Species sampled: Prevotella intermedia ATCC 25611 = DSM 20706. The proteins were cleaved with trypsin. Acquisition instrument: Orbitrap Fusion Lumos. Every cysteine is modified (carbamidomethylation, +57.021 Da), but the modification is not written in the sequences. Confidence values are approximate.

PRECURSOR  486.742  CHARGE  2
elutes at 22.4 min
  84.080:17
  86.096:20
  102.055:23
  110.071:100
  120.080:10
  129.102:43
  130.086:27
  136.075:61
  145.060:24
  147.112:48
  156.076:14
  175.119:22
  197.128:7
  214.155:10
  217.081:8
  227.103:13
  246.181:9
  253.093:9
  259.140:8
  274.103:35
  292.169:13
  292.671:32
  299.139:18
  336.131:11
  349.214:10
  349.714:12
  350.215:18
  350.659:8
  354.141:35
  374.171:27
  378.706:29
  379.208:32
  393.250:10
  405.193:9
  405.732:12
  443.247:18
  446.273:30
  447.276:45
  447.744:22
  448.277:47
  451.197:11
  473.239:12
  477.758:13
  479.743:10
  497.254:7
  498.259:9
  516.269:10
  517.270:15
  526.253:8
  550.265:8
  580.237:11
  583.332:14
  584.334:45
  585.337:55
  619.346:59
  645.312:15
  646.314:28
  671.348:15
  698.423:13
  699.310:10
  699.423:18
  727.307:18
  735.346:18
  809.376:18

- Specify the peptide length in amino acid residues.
  The peptide is 8 residues long.

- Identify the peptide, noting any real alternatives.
  TDHPEFVK (0.99)

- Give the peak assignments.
  * 84.080 = K-NH3 immonium
* 102.055 = E immonium
* 110.071 = H immonium
* 120.080 = F immonium
* 129.102 = y_1-H2O
* 130.086 = y_1-NH3
* 147.112 = y_1
* 217.081 = b_2
* 246.181 = y_2
* 336.131 = b_3-H2O
* 354.141 = b_3
* 374.171 = PEF internal
* 378.706 = y_6²⁺
* 393.250 = y_3
* 451.197 = b_4
* 473.239 = PEFV internal
* 580.237 = b_5
* 619.346 = y_5
* 699.310 = a_6
* 727.307 = b_6